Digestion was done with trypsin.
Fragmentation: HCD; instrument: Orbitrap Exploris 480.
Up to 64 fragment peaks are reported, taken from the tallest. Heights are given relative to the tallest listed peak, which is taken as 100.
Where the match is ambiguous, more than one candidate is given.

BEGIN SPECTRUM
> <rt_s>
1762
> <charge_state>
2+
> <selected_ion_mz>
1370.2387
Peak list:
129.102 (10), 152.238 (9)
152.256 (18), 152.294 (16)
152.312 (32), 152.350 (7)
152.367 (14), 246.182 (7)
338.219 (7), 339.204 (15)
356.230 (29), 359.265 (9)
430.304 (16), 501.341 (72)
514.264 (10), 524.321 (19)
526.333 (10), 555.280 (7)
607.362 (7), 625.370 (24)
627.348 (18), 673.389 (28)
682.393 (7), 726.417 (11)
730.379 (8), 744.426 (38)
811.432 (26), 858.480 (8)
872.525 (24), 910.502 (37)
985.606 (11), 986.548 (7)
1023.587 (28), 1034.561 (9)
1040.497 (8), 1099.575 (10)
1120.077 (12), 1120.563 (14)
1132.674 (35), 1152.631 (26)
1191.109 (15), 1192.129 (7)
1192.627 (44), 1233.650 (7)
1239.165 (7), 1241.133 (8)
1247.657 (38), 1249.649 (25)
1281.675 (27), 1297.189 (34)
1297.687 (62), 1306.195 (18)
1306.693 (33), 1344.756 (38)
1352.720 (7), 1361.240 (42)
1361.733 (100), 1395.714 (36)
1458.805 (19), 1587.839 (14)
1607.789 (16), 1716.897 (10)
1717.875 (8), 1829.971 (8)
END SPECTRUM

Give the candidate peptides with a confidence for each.
KLNPATGEVLEENPDFLKAGDAAIVK
Probability correct: 0.99

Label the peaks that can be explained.
1361.733 parent-NH3++, 501.341 y5, 1297.687 y25-NH3++, 1192.627 y23++, 1361.240 parent-H2O++, 1344.756 y13, 744.426 y8, 1247.657 b24++, 910.502 b9, 1395.714 b13, 1132.674 y11, 1297.189 b25++, 1306.693 y25++ iso1, 356.230 b3, 673.389 y7, 1023.587 b10, 1281.675 b12, 811.432 b8, 1152.631 b11, 1249.649 y24++, 872.525 y9, 625.370 b6, 1458.805 y14, 524.321 b5, 1306.195 y25++, 1607.789 b15, 430.304 y4, 339.204 b3-NH3, 1191.109 b23++, 1587.839 y15, 1120.077 b21++, 985.606 y10, 726.417 y8-H2O, 1716.897 y16, 1099.575 y21-H2O++, 129.102 y1-H2O, 359.265 y3, 1829.971 y17, 1241.133 y24-NH3++, 338.219 b3-H2O, 555.280 PATGEV internal, 246.182 y2, 607.362 b6-H2O, 682.393 b7